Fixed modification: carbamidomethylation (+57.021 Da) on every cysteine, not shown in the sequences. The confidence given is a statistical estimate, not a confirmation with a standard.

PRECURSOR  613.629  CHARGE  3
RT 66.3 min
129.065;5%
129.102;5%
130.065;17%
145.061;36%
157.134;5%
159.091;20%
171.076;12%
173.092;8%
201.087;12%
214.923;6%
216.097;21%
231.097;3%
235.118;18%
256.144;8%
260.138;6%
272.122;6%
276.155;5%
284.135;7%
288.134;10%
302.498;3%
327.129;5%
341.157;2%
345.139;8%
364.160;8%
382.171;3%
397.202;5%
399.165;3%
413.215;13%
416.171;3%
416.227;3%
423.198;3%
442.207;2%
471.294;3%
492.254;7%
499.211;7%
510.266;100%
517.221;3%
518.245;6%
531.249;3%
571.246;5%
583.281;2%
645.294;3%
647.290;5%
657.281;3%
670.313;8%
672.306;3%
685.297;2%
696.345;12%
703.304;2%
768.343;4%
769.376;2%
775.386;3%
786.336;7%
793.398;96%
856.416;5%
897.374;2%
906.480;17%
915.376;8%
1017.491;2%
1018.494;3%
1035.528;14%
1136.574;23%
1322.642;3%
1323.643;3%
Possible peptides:
#1 SGAQ[Deamidated]ATWTELPWPHEK: 0.99
Mods: deamidation on Q4
Formula: C84H119N21O26
Matched intensity: 80%
Cleavages seen: 13 of 15
Protein: Hemopexin (HPX, P02790)
Protein's organism: Homo sapiens
Matched peaks: 276.16 is y2+ +EK, 413.22 is y3+ +H, 510.27 is y4+ +P, 696.35 is y5+ +W, 793.40 is y6+ +P, 397.20 is y6++, 906.48 is y7+ +L, 1035.53 is y8+ +E, 1136.57 is y9+ +T, 1322.64 is y10+ +W, 145.06 is b2+ +SG, 216.10 is b3+ +A, 345.14 is b4+ +Q[Deamidated], 416.17 is b5+ +A, 517.22 is b6+ +T, 703.30 is b7+ +W, 129.10 is y1-H2O+, 492.25 is y4-H2O+, 775.39 is y6-H2O+, 1018.49 is y8-NH3+, 327.13 is b4-H2O+, 499.21 is b6-H2O+, 685.30 is b7-H2O+, 786.34 is b8-H2O+, 915.38 is b9-H2O+, 129.07 is GA internal, 173.09 is AT internal, 201.09 is AQ[Deamidated] internal, 231.10 is TE internal, 235.12 is PH internal, 260.14 is TW-CO internal, 272.12 is AQ[Deamidated]A internal, 288.13 is TW internal, 364.16 is PHE internal, 647.29 is PWPHE internal, 159.09 is imm W, 1323.64 is y10+ M+1

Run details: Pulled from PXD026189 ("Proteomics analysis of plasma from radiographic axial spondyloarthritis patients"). The sample analysed here came from Homo sapiens. Sample details: material: depleted plasma; treatment: adalimumab; clinical group: axial spondyloarthritis, non-responder. The proteins had been digested by trypsin. The peptides were measured on Q Exactive HF.